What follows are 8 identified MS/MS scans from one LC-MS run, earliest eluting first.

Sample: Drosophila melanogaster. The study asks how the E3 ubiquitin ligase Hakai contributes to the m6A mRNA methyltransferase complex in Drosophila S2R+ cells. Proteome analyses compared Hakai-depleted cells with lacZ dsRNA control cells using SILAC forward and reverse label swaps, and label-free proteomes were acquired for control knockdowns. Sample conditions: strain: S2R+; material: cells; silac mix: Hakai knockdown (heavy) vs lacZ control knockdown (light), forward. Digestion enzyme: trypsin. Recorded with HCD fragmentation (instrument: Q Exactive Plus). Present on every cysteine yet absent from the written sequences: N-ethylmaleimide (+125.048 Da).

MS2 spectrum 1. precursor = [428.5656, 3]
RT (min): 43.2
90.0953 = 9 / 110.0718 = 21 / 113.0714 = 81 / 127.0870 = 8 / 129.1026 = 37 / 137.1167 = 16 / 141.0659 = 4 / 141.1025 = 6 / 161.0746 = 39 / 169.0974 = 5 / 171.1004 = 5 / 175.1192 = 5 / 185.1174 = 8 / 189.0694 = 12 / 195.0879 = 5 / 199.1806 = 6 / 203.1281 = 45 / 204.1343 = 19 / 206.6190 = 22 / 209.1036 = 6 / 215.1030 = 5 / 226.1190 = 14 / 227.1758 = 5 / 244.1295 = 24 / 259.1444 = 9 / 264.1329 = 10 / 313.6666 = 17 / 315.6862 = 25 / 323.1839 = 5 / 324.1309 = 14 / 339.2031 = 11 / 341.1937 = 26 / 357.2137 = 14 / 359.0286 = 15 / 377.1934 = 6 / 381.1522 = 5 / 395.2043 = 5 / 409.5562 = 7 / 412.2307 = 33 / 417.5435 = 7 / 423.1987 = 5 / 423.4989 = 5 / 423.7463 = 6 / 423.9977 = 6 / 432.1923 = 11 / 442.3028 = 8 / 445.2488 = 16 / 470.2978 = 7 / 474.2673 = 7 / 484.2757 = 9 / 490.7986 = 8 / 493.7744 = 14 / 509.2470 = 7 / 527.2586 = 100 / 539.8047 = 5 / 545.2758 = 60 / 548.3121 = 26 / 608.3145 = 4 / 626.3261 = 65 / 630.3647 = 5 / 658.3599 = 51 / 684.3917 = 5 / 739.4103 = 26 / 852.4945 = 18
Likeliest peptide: GMDKLIVDAHGK
Match confidence: confident, 99%
Alternative assignments: none
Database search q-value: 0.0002
Peak labels: 527.26 (y(5)) | 626.33 (y(6)) | 545.28 (b(5)) | 658.36 (b(6)) | 161.07 (a(2)) | 129.10 (y(1)-H2O) | 412.23 (y(4)) | 548.31 (y(10)++) | 739.41 (y(7)) | 341.19 (y(3)) | 244.13 (internal-DK) | 206.62 (y(4)++) | 110.07 (H immonium) | 204.13 (y(2)) | 852.49 (y(8)) | 313.67 (y(6)++) | 324.13 (internal-DAH) | 357.21 (internal-DKL) | 189.07 (b(2)) | 432.19 (b(4)) | 264.13 (y(5)++) | 490.80 (y(9)++) | 409.56 (y(11)+++) | 470.30 (internal-DKLI) | 509.25 (y(5)-H2O) | 209.10 (internal-AH) | 199.18 (internal-LI-CO) | 171.10 (y(3)++) | 195.09 (internal-HG) | 423.20 (internal-VDAH) | 630.36 (a(6)) | 323.18 (y(3)-H2O) | 215.10 (internal-VD) | 395.20 (y(4)-NH3) | 227.18 (internal-LI) | 381.15 (internal-DAHG) | 608.31 (y(6)-H2O)

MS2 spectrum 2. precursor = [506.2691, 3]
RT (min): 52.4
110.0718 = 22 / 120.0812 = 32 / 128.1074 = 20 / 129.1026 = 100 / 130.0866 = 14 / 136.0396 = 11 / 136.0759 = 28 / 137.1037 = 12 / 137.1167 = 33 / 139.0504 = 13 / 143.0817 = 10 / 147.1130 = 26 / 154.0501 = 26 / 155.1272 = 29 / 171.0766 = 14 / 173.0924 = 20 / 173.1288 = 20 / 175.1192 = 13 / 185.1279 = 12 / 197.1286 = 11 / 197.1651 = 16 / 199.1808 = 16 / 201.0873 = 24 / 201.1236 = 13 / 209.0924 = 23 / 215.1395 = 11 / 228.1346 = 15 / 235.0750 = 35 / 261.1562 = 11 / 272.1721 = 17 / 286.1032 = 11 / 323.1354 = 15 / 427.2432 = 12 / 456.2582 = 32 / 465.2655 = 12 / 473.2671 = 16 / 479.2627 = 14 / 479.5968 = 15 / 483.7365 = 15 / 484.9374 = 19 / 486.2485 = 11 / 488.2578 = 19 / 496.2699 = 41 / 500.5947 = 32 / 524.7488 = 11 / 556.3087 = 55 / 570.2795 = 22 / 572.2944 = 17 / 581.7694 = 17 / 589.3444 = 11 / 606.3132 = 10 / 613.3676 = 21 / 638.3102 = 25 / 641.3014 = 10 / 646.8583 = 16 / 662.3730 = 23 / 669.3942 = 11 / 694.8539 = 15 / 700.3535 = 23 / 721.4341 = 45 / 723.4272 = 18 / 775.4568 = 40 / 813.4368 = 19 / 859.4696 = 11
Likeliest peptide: KIINFM[Oxidation]LNHEGGK
Match confidence: confident, 99%
Alternative assignments: none
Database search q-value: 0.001
Peak labels: 129.10 (y(1)-H2O) | 120.08 (F immonium) | 500.59 (precursor-NH3+++) | 147.11 (y(1)) | 638.31 (y(11)++) | 110.07 (H immonium) | 484.94 (precursor-CH4SO+++) | 581.77 (y(10)++) | 694.85 (y(12)++) | 130.09 (y(1)-NH3) | 261.16 (y(3)) | 524.75 (y(9)++) | 859.47 (b(7)-NH3) | 641.30 (y(6)) | 606.31 (y(11)-CH4SO++)

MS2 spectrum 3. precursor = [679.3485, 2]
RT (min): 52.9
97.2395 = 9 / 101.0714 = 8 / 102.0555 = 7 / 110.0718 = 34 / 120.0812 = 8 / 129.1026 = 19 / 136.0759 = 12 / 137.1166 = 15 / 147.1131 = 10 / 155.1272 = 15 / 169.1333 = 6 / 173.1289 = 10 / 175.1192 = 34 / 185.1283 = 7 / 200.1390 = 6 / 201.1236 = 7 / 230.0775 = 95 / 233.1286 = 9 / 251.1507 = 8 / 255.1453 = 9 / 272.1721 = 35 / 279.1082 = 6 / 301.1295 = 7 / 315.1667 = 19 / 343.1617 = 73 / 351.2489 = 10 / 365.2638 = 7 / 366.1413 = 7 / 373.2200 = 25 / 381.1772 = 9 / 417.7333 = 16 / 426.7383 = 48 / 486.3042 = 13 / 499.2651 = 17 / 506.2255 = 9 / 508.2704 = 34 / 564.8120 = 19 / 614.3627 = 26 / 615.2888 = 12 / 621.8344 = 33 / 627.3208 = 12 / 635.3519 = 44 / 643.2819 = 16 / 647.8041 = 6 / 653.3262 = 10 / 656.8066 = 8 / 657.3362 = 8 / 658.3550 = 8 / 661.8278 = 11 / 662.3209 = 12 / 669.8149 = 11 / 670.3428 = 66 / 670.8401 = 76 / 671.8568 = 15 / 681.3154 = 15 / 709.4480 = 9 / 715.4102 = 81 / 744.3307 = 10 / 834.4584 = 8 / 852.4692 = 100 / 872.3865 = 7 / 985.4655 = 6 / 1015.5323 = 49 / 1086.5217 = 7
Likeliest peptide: DNLYHTQLTPR
Match confidence: confident, 99%
Alternative assignments: none
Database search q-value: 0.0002
Peak labels: 852.47 (y(7)) | 230.08 (b(2)) | 715.41 (y(6)) | 670.84 (precursor-NH3++) | 343.16 (b(3)) | 670.34 (precursor-H2O++) | 1015.53 (y(8)) | 426.74 (y(7)++) | 272.17 (y(2)) | 508.27 (y(8)++) | 110.07 (H immonium) | 175.12 (y(1)) | 621.83 (y(10)++) | 614.36 (y(5)) | 373.22 (y(3)) | 564.81 (y(9)++) | 315.17 (a(3)) | 499.27 (y(8)-H2O++) | 643.28 (b(5)) | 417.73 (y(7)-H2O++) | 486.30 (y(4)) | 136.08 (Y immonium) | 615.29 (a(5)) | 744.33 (b(6)) | 255.15 (y(2)-NH3) | 506.23 (b(4)) | 834.46 (y(7)-H2O) | 101.07 (Q immonium) | 872.39 (b(7)) | 301.13 (internal-YH) | 1086.52 (b(9)) | 985.47 (b(8))

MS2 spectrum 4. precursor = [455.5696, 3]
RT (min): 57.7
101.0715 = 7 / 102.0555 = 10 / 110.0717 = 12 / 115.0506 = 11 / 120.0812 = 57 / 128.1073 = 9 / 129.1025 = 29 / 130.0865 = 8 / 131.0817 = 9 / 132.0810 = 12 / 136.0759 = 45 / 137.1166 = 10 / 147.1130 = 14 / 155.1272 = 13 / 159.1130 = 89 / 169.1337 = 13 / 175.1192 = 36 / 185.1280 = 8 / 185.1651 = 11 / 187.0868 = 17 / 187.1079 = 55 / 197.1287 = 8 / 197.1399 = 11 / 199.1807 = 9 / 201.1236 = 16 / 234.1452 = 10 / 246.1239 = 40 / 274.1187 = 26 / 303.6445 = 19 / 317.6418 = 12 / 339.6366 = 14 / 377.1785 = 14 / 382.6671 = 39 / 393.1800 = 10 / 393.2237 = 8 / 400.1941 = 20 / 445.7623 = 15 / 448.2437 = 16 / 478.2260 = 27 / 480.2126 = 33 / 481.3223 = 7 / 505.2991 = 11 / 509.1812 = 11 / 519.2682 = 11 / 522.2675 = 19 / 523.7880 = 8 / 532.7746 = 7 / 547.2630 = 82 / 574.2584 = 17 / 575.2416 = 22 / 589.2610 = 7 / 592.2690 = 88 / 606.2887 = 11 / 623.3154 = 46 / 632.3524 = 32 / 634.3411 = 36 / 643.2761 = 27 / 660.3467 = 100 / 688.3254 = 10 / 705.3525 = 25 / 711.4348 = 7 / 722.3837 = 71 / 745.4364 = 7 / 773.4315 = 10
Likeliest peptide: RGDAFLINTSDR
Match confidence: confident, 99%
Alternative assignments: none
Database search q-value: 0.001
Peak labels: 660.35 (b(6)) | 592.27 (y(5)) | 547.26 (b(5)) | 120.08 (F immonium) | 175.12 (y(1)) | 632.35 (a(6)) | 478.23 (y(4)) | 705.35 (y(6)) | 575.24 (y(5)-NH3) | 400.19 (b(4)) | 574.26 (y(5)-H2O) | 377.18 (y(3)) | 519.27 (a(5)) | 773.43 (b(7)) | 688.33 (y(6)-NH3) | 745.44 (a(7))

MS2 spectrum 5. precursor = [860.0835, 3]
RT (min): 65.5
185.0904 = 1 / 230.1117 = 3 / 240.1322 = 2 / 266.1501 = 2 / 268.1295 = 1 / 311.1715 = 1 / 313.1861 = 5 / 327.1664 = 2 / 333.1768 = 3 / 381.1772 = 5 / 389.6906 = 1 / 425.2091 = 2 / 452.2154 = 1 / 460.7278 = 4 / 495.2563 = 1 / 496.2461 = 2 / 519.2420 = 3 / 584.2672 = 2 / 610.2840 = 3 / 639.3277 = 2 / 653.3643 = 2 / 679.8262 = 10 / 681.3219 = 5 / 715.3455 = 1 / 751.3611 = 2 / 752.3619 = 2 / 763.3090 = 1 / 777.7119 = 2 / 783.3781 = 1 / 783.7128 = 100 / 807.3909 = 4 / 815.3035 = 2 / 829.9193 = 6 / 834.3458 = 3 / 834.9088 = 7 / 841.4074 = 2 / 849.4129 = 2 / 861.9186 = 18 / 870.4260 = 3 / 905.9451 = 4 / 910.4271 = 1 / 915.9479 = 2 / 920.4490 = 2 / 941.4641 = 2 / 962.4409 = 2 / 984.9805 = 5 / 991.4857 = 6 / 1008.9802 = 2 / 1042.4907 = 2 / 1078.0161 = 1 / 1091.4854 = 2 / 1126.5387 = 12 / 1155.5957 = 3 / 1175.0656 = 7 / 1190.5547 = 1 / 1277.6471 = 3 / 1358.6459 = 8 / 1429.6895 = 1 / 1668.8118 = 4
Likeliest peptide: SAAPPADSAAAPAAAPAVEKAEDADGEK
Match confidence: confident, 99%
Alternative assignments: none
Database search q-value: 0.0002
Peak labels: 783.71 (y(25)+++) | 861.92 (y(18)-NH3++) | 1126.54 (y(24)++) | 679.83 (y(13)++) | 1358.65 (y(13)) | 1175.07 (y(25)++) | 834.91 (y(17)++) | 381.18 (internal-PPAD) | 984.98 (y(21)++) | 1668.81 (y(17)) | 807.39 (y(26)+++) | 905.95 (y(19)++) | 870.43 (y(18)++) | 333.18 (y(3)) | 230.11 (b(3)) | 519.24 (y(5)) | 610.28 (b(7)) | 834.35 (y(8)) | 1042.49 (y(22)++) | 941.46 (y(20)++) | 327.17 (b(4)) | 240.13 (internal-AAP) | 1091.49 (y(10)) | 266.15 (internal-APP) | 962.44 (y(9)) | 763.31 (y(7)) | 1078.02 (y(23)++) | 715.35 (y(14)++) | 910.43 (b(11)) | 1190.55 (y(11)) | 1429.69 (y(14)) | 311.17 (internal-AAAP) | 495.26 (b(6))

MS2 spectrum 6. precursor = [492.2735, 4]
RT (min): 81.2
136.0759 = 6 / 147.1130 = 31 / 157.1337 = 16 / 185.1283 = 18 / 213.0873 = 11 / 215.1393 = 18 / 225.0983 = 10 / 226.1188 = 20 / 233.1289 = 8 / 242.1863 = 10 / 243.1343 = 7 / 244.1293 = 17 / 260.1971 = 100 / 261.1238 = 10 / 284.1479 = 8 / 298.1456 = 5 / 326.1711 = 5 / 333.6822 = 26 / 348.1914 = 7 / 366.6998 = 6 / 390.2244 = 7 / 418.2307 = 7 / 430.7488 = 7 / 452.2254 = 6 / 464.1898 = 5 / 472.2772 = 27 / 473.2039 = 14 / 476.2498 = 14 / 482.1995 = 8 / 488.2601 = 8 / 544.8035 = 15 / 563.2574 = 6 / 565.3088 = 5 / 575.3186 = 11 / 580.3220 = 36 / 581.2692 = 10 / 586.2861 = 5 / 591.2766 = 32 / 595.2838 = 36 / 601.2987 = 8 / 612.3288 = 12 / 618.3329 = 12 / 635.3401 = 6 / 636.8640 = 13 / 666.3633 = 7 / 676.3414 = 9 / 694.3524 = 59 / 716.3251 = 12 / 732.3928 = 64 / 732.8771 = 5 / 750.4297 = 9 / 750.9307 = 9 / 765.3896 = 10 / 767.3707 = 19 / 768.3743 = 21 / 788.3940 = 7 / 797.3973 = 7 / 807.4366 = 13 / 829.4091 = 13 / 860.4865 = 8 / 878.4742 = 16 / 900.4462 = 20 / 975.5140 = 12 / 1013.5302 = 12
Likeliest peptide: LESHGAVLALDKPYPDIK
Match confidence: confident, 99%
Alternative assignments: none
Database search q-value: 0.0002
Peak labels: 260.20 (y(2)) | 732.39 (y(6)) | 694.35 (b(7)) | 595.28 (b(6)) | 580.32 (y(10)++) | 147.11 (y(1)) | 472.28 (y(4)) | 215.14 (a(2)) | 185.13 (internal-LA) | 244.13 (internal-DK) | 157.13 (internal-LA-CO) | 878.47 (b(9)) | 544.80 (y(9)++) | 473.20 (internal-PYPD) | 807.44 (b(8)) | 636.86 (y(11)++) | 618.33 (y(17)+++) | 975.51 (y(8)) | 575.32 (y(16)+++) | 213.09 (internal-PD) | 225.10 (internal-SH) | 242.19 (y(2)-H2O) | 261.12 (internal-PY) | 676.34 (b(7)-H2O) | 750.93 (y(14)++ isotope) | 750.43 (y(14)++) | 233.13 (internal-PY-CO) | 488.26 (y(8)++) | 860.49 (y(7)) | 430.75 (y(7)++) | 243.13 (b(2)) | 666.36 (b(13)++) | 635.34 (y(5)) | 366.70 (y(6)++) | 136.08 (Y immonium) | 586.29 (internal-PYPDI) | 298.15 (b(6)++) | 326.17 (internal-PDI)

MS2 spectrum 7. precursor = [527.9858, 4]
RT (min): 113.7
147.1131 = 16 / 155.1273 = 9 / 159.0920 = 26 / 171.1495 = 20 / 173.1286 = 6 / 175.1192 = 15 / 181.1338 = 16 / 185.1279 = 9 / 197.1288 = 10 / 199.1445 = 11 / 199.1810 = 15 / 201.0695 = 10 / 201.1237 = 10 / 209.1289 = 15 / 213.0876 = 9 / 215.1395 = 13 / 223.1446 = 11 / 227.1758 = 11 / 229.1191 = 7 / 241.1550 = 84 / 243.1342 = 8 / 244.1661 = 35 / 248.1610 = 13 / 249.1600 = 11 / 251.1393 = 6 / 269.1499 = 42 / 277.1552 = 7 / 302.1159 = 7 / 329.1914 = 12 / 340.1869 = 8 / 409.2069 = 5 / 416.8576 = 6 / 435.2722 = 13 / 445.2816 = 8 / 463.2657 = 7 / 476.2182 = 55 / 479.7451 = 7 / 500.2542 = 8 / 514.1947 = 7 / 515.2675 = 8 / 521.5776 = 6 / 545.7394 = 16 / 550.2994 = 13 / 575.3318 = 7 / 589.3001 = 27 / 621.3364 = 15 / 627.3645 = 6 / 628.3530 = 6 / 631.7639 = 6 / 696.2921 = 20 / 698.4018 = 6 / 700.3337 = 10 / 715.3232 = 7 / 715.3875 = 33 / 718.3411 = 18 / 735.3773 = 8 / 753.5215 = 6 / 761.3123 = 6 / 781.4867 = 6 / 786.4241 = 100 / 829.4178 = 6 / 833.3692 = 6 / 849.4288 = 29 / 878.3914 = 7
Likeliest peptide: MKDKCFPDWDEICTK
Match confidence: confident, 99%
Alternative assignments: none
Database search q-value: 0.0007
Peak labels: 476.22 (y(3)) | 589.30 (y(4)) | 159.09 (W immonium) | 696.29 (b(10)++) | 718.34 (y(5)) | 147.11 (y(1)) | 545.74 (b(8)++) | 248.16 (y(2)) | 700.33 (y(5)-H2O) | 243.13 (b(4)-H2O++) | 514.19 (internal-PDWD) | 878.39 (b(6)) | 833.37 (y(6))

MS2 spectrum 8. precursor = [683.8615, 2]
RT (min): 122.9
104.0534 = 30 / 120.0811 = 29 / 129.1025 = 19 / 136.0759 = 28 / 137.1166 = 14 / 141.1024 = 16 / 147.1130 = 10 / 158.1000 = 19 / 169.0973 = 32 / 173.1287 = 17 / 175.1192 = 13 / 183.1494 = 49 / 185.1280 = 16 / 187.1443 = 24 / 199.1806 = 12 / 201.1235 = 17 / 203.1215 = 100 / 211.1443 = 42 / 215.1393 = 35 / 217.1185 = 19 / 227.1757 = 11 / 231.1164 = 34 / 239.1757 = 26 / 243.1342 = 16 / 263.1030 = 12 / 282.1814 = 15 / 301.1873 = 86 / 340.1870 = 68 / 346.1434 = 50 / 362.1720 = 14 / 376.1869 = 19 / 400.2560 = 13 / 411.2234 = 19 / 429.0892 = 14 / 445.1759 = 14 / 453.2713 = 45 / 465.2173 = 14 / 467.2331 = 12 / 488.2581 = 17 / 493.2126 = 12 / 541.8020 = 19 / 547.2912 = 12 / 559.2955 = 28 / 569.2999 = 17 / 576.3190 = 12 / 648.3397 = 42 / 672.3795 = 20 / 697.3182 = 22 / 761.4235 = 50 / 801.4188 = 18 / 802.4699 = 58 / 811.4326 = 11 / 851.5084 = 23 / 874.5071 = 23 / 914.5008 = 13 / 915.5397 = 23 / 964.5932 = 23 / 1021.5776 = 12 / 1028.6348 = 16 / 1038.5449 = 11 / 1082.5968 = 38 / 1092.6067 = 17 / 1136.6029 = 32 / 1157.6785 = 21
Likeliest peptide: MVDFLLTM[Oxidation]VPGK
Match confidence: confident, 99%
Alternative assignments: none
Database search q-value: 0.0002
Peak labels: 203.12 (a(2)) | 301.19 (y(3)) | 346.14 (b(3)) | 761.42 (y(7)) | 648.34 (y(6)) | 231.12 (b(2)) | 1136.60 (y(10)) | 104.05 (M immonium) | 120.08 (F immonium) | 874.51 (y(8)) | 376.19 (internal-DFL) | 129.10 (y(1)-H2O) | 362.17 (internal-VDF) | 465.22 (a(4)) | 400.26 (y(4)) | 493.21 (b(4)) | 1021.58 (y(9)) | 547.29 (y(5)) | 147.11 (y(1))